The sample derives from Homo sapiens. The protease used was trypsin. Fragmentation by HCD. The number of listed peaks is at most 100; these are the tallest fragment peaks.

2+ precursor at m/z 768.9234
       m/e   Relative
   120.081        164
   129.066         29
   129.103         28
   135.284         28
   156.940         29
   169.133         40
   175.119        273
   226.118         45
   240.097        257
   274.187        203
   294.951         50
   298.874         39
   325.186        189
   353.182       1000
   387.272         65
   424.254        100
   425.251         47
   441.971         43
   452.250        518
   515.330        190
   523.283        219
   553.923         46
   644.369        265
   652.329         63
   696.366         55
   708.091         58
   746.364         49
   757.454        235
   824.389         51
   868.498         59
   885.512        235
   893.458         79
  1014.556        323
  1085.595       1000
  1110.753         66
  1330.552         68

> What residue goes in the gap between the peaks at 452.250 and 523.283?
The gap equals 71.033 and corresponds to alanine (A), which has a residue mass of 71.037.

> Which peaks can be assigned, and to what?
y1+ at 175.119, y2+ at 274.187, y3+ at 387.272, y4+ at 515.330, y5+ at 644.369, y6+ at 757.454, y7+ at 885.512, y8+ at 1014.556, y9+ at 1085.595, b2+ at 240.097, b3+ at 353.182, b4+ at 452.250, b5+ at 523.283, b6+ at 652.329, a3+ at 325.186, a4+ at 424.254

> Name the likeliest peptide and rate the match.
{"[Gln->pyro-Glu]-QQLVAEQLEQLVR": "almost certain, 99%"}